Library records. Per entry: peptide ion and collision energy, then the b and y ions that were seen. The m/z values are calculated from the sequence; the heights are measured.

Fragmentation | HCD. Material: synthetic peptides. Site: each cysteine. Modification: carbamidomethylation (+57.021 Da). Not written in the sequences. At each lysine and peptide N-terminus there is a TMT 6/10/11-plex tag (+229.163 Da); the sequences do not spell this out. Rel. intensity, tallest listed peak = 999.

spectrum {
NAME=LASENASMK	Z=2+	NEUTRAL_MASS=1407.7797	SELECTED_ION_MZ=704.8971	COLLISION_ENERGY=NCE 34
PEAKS
[343.254, 999] b1|[376.276, 624] y1|[414.291, 624] b2|[501.323, 250] b3
[507.316, 250] y2|[594.348, 375] y3|[630.366, 375] b4|[665.385, 375] y4
[744.409, 250] b5|[779.428, 375] y5|[815.446, 250] b6|[902.478, 250] b7
[908.471, 125] y6|[995.503, 500] y7|[1033.519, 125] b8|[1066.540, 624] y8
}

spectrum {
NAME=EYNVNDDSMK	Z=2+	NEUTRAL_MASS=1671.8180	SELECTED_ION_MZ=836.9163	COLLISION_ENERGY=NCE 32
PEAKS
[359.213, 539] b1|[376.276, 609] y1|[507.316, 90] y2|[522.276, 380] b2
[594.348, 999] y3|[636.319, 400] b3|[709.375, 569] y4|[735.387, 350] b4
[824.402, 170] y5|[849.430, 140] b5|[938.445, 400] y6|[964.457, 460] b6
[1037.513, 230] y7|[1079.484, 659] b7|[1151.556, 200] y8|[1166.516, 140] b8
[1297.557, 150] b9|[1314.620, 310] y9
}

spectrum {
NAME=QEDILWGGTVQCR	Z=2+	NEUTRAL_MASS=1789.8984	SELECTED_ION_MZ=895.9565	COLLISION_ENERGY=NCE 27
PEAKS
[175.119, 140] y1|[335.150, 50] y2|[358.229, 280] b1|[463.208, 70] y3
[487.271, 230] b2|[562.277, 40] y4|[602.298, 999] b3|[663.324, 30] y5
[715.382, 290] b4|[720.346, 70] y6|[777.367, 320] y7|[828.466, 460] b5
[963.447, 270] y8|[1014.546, 190] b6|[1071.567, 60] b7|[1076.531, 170] y9
[1189.615, 360] y10|[1229.636, 30] b9|[1304.642, 100] y11|[1328.705, 20] b10
[1433.684, 90] y12|[1456.763, 30] b11|[1616.794, 30] b12
}

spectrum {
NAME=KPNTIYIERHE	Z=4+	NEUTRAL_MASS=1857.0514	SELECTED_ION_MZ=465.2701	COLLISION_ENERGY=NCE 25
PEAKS
[148.060, 30] y1|[221.114, 20] y3(2+)|[285.119, 10] y2|[294.218, 40] b1(2+)
[342.177, 60] y5(2+)|[399.766, 160] b3(2+)|[423.709, 140] y6(2+)|[441.220, 40] y3
[450.289, 999] b4(2+)|[480.251, 10] y7(2+)|[506.831, 509] b5(2+)|[525.320, 50] b9(3+)
[570.263, 170] y4|[571.007, 70] b10(3+)|[588.363, 220] b6(2+)|[636.323, 10] y10(2+)
[644.905, 20] b7(2+)|[683.347, 190] y5|[709.426, 10] b8(2+)|[846.410, 270] y6
}

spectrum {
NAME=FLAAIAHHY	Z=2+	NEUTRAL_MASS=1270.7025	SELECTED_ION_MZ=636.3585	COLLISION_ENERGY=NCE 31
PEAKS
[319.140, 559] y2|[377.239, 60] b1|[456.199, 80] y3|[477.292, 180] b7(2+)
[490.323, 60] b2|[527.236, 30] y4|[545.822, 210] b8(2+)|[561.360, 130] b3
[632.397, 350] b4|[640.320, 10] y5|[711.357, 10] y6|[745.481, 420] b5
[782.394, 20] y7|[816.518, 999] b6|[895.478, 20] y8|[953.577, 380] b7
}